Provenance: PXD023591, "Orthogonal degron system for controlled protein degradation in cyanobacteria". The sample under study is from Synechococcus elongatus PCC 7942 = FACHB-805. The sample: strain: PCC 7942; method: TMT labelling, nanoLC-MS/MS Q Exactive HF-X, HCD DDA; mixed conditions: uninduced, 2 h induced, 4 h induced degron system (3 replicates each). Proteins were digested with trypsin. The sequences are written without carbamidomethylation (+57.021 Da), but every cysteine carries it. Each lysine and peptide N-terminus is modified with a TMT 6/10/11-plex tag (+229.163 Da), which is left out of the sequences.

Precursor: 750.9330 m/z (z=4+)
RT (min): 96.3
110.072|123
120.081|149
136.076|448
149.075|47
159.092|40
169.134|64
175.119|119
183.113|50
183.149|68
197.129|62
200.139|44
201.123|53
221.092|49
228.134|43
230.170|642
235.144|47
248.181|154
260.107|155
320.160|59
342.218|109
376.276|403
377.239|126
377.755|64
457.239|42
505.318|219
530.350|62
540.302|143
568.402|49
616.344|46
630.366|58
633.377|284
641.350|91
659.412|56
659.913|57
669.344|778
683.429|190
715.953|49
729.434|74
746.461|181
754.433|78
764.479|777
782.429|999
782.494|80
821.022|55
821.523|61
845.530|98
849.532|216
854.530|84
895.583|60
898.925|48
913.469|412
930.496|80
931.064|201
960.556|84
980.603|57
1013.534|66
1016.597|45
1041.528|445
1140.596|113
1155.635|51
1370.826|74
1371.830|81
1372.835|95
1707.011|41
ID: FYEIMQVYGLPLKDVIQEK, secure, 99%
PTMs: only the fixed ones
Molecular formula: C133[13C]12H229N26[15N]3O36S
Intensity explained: 82%
Backbone bonds with an ion: 18 of 18
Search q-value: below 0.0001
Taxon: Synechococcus elongatus
Observed mass: 2999.703 Da
Ions assigned:
110.072|123 "?"
120.081|149 "immonium F"
136.076|448 "immonium Y"
149.075|47 "?"
159.092|40 "?"
169.134|64 "?"
175.119|119 "?"
183.113|50 "?"
183.149|68 "?"
197.129|62 "?"
200.139|44 "internal QV-CO"
201.123|53 "?"
221.092|49 "internal YG"
228.134|43 "internal QV"
230.170|642 "whole tag"
235.144|47 "?"
248.181|154 "?"
260.107|155 "internal MQ"
320.160|59 "internal VYG"
342.218|109 "?"
376.276|403 "y1"
377.239|126 "b1"
377.755|64 "?"
457.239|42 "?"
505.318|219 "y2"
530.350|62 "?"
540.302|143 "b2"
568.402|49 "internal PLK"
616.344|46 "y3-NH3"
630.366|58 "?"
633.377|284 "y3"
641.350|91 "a3"
659.412|56 "y7²⁺"
659.913|57 "y7²⁺ 13C"
669.344|778 "b3"
683.429|190 "internal PLKD"
715.953|49 "y8²⁺"
729.434|74 "y4-NH3"
746.461|181 "y4"
754.433|78 "a4"
764.479|777 "y9²⁺"
782.429|999 "b4"
782.494|80 "internal PLKDV"
821.022|55 "y10²⁺"
821.523|61 "y10²⁺ 13C"
845.530|98 "y5"
849.532|216 "y11²⁺"
854.530|84 "?"
895.583|60 "internal PLKDVI"
898.925|48 "?"
913.469|412 "b5"
930.496|80 "?"
931.064|201 "y12²⁺"
960.556|84 "y6"
980.603|57 "y13²⁺"
1013.534|66 "a6"
1016.597|45 "?"
1041.528|445 "b6"
1140.596|113 "b7"
1155.635|51 "?"
1370.826|74 "?"
1371.830|81 "?"
1372.835|95 "?"
1707.011|41 "?"